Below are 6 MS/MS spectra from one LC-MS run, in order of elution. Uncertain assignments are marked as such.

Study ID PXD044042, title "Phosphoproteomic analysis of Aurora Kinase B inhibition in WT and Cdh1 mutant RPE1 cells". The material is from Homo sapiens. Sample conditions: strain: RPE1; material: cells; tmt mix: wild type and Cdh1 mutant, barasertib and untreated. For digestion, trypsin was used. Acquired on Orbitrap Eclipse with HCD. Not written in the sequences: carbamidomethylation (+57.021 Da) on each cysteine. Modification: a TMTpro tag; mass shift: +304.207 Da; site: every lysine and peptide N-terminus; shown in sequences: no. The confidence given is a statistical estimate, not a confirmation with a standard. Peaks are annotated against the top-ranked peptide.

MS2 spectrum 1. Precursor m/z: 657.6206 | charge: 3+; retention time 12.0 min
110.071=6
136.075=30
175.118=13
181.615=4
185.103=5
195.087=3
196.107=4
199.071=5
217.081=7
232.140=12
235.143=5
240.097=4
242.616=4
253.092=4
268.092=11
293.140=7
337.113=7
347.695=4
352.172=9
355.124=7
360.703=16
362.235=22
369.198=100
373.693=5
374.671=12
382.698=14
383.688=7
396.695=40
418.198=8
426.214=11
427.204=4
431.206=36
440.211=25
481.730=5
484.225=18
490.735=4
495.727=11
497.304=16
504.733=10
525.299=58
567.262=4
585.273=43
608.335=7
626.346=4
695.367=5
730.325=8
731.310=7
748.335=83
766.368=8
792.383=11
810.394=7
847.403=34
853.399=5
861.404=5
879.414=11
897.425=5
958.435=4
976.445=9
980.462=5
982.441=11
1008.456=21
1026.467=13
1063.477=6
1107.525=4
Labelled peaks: 175.118 = y1 +R; 232.140 = y2 +G; 369.198 = y3 +H; 185.103 = y3^2; 484.225 = y4 +D; 242.616 = y4^2; 585.273 = y5 +T; 293.140 = y5^2; 748.335 = y6 +Y; 374.671 = y6^2; 847.403 = y7 +V; 976.445 = y8 +E; 1063.477 = y9 +S; 362.235 = b1 +G; 525.299 = b2 +Y; 626.346 = b3 +T; 352.172 = y3-NH3; 567.262 = y5-H2O; 730.325 = y6-H2O; 731.310 = y6-NH3; 958.435 = y8-H2O; 608.335 = b3-H2O; 695.367 = b4-H3PO4; 810.394 = b5-H3PO4; 897.425 = b6-H3PO4; 1026.467 = b7-H3PO4; 497.304 = a2; 195.087 = HG internal; 199.071 = SE-H2O internal; 217.081 = SE internal; 253.092 = DH internal; 110.071 = immonium H; 136.075 = immonium Y
Best candidate: GYTS[+79.9663]DSEVYTDHGR
Posterior probability: 95%
Precursor mass error: +1.0 ppm
Intensity explained: 64%
Species: Homo sapiens

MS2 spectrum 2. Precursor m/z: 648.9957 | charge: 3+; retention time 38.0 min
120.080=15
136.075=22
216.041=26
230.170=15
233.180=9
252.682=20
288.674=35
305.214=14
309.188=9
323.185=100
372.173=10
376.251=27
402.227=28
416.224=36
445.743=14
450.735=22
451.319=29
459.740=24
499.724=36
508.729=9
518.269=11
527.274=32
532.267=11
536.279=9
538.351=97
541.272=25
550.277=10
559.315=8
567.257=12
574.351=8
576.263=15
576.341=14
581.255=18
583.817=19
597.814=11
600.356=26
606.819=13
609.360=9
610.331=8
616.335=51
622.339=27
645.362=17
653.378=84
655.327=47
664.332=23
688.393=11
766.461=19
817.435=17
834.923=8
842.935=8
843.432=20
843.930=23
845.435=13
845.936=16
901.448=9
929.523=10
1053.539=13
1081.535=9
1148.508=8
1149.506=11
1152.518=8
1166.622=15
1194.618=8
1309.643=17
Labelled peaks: none
Best candidate: none found

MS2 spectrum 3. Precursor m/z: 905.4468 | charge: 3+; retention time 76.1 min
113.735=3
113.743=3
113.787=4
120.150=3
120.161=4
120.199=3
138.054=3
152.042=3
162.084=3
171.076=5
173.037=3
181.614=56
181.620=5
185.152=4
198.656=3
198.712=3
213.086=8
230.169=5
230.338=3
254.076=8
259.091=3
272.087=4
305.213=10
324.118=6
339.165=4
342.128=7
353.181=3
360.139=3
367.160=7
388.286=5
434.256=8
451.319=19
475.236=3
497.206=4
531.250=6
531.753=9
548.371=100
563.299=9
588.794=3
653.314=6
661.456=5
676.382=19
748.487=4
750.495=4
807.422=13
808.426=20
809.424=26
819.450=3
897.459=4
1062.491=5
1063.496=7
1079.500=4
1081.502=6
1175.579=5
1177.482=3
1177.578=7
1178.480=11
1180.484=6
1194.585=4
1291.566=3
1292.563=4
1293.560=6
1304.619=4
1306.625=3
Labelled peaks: 451.319 = y1 +K; 548.371 = y2 +P; 661.456 = y3 +I; 748.487 = y4 +S; 434.256 = b1 +E; 563.299 = b2 +E; 676.382 = b3 +L; 807.422 = b4 +M; 342.128 = EET-H2O internal; 360.139 = EET internal; 305.213 = intact tag; 808.426 = b4 M+1; 809.424 = b4 M+2
Best candidate: EELMSSDLEETAGS[+79.9663]TSIPK at M+2
Posterior probability: 30%
Other possibilities: EELMSS[+79.9663]DLEETAGSTSIPK at M+2 (15%); EELMSSDLEETAGST[+79.9663]SIPK at M+2 (15%); EELMSSDLEET[+79.9663]AGSTSIPK at M+2 (15%); none of these (25%)
These differ only in where the modification sits.

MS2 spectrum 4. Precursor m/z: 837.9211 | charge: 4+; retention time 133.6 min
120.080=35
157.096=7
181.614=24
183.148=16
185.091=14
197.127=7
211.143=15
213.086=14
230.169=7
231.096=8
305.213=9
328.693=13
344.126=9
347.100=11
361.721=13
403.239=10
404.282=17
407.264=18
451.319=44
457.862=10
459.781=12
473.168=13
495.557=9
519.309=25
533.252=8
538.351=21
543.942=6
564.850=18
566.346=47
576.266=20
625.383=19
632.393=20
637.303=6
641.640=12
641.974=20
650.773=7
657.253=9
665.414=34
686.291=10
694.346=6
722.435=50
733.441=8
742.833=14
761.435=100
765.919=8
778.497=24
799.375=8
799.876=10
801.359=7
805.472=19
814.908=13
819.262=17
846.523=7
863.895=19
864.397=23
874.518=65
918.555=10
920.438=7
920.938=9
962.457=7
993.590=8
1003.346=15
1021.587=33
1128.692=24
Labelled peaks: 451.319 = y1 +K; 538.351 = y2 +S; 625.383 = y3 +S; 722.435 = y4 +P; 361.721 = y4^2; 404.282 = b1 +V; 519.309 = b2 +D; 632.393 = b3 +L; 761.435 = b4 +E; 874.518 = b5 +L; 1021.587 = b6 +F; 805.472 = y5-H3PO4; 403.239 = y5-H3PO4^2; 918.555 = y6-H3PO4; 459.781 = y6-H3PO4^2; 1128.692 = y8-H3PO4; 564.850 = y8-H3PO4^2; 733.441 = a4; 846.523 = a5; 993.590 = a6; 157.096 = PS-CO internal; 183.148 = PL-CO internal; 185.091 = PS internal; 197.127 = VP internal; 211.143 = PL internal; 213.086 = PD internal; 344.126 = PDM internal; 347.100 = CAD internal; 473.168 = PDME internal; 657.253 = PSPDME internal; 120.080 = immonium F; 305.213 = intact tag
Best candidate: VDLELFPSPDMECADVPLLT[+79.9663]PSSK
Posterior probability: 99%
Precursor mass error: -0.4 ppm
Intensity explained: 61%
Species: Homo sapiens

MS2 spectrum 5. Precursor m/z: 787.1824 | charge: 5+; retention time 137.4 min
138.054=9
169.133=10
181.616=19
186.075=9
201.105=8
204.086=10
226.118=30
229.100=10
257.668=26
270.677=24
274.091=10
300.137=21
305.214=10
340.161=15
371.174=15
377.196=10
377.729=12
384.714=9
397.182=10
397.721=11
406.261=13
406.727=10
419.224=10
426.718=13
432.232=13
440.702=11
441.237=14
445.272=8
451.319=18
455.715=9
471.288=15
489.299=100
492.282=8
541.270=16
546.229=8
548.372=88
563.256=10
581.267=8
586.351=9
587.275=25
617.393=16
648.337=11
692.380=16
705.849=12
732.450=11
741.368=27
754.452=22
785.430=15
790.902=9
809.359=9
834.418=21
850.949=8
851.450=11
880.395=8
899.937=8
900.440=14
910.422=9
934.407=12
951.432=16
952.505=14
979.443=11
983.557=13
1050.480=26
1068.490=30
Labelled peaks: 451.319 = y1 +K; 548.372 = y2 +P; 426.718 = y4^2 +HS[+79.9663]; 541.270 = y7^2 +GTA; 648.337 = y9^2 +TL; 705.849 = y10^2 +D; 741.368 = y11^2 +A; 790.902 = y12^2 +V; 834.418 = y13^2 +S; 899.937 = y14^2 +M; 406.261 = b1 +T; 587.275 = b2 +T[+79.9663]; 910.422 = b5 +PPE; 1068.490 = b7 +SA; 617.393 = y3-H3PO4; 754.452 = y4-H3PO4; 377.729 = y4-H3PO4^2; 983.557 = y7-H3PO4; 492.282 = y7-H3PO4^2; 692.380 = y11-H3PO4^2; 785.430 = y13-H3PO4^2; 850.949 = y14-H3PO4^2; 489.299 = b2-H3PO4; 586.351 = b3-H3PO4; 979.443 = b6-H2O; 1050.480 = b7-H2O; 201.105 = PM-CO internal; 226.118 = PQ internal; 229.100 = PM internal; 300.137 = PMA internal; 340.161 = PQN internal; 371.174 = PMAA internal; 397.182 = PQNG internal; 581.267 = PQNGPS internal; 305.214 = intact tag; 851.450 = y14-H3PO4^2 M+1; 900.440 = y14^2 M+1
Best candidate: TT[+79.9663]PPESAPQNGPSPMAALMSVADTLGTAHS[+79.9663]PK at M+2
Posterior probability: 95%
Intensity explained: 69%
Species: Homo sapiens

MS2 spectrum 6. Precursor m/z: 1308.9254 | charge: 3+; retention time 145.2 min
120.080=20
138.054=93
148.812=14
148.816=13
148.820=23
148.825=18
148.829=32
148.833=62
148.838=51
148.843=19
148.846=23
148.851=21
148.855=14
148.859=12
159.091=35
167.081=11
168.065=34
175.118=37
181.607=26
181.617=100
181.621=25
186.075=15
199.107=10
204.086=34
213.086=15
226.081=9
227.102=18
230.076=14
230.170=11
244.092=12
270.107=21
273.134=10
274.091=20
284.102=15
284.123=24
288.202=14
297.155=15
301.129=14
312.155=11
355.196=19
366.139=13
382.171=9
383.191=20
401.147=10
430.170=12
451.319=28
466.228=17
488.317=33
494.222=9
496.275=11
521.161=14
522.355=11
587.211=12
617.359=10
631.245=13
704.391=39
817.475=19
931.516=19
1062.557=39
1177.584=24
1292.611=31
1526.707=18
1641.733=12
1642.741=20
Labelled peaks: 175.118 = y1 +R; 288.202 = y2 +L; 488.317 = y4 +SL; 617.359 = y5 +E; 704.391 = y6 +S; 817.475 = y7 +L; 931.516 = y8 +N; 1062.557 = y9 +M; 1177.584 = y10 +D; 1292.611 = y11 +D; 1526.707 = y13 +SF; 1641.733 = y14 +D; 284.123 = PEG internal; 383.191 = PEGV internal; 430.170 = WNE internal; 496.275 = PEGVI internal; 120.080 = immonium F; 159.091 = immonium W; 1642.741 = y14 M+1
Best candidate: DGMEPEGVIES[+79.9663]NWNEIVDSFDDMNLSESLLR
Posterior probability: 90%
Precursor mass error: +2.6 ppm
Intensity explained: 31%
Species: Homo sapiens
Peptide ends: one end was not made by the enzyme